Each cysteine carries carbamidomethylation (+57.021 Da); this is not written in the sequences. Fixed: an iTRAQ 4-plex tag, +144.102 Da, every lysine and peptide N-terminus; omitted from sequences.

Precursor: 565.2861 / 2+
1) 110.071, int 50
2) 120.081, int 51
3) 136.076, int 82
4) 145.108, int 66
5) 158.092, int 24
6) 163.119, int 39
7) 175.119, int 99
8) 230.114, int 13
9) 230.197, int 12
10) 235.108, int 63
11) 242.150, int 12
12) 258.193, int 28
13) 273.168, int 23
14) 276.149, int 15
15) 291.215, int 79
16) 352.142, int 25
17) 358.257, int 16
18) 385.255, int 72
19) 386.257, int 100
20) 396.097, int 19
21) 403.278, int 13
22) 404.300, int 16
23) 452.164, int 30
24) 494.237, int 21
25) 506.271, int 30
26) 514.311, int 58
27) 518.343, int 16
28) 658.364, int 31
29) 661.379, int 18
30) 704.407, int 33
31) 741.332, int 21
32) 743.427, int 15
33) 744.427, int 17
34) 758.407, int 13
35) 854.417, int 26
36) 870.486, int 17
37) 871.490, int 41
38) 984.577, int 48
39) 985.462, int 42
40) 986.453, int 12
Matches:
#1 MITMYGNR [90%]
Modifications: only the fixed ones
Theoretical neutral mass: 1128.5542 Da
Mass error: +3.1 ppm
Share of listed intensity explained: 24%
Bonds covered: 3 of 7
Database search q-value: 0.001
Protein: Exportin-7 (Xpo7, Q9EPK7)
Precursor neutral mass: 1128.558 Da
Order not fixed by the main ion series: T3-N7
Matched peaks:
175.119,y1
741.332,y6
854.417,y7
276.149,b1
158.092,y1-NH3
136.076,imm Y
145.108,intact tag

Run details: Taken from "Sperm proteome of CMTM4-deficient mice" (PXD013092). The biological source of the sample is Mus musculus. Recorded for this sample: material: sperm; itraq mix: Cmtm4 knockout and wild type. Protein digestion was performed with trypsin. Analysis was carried out on Q Exactive.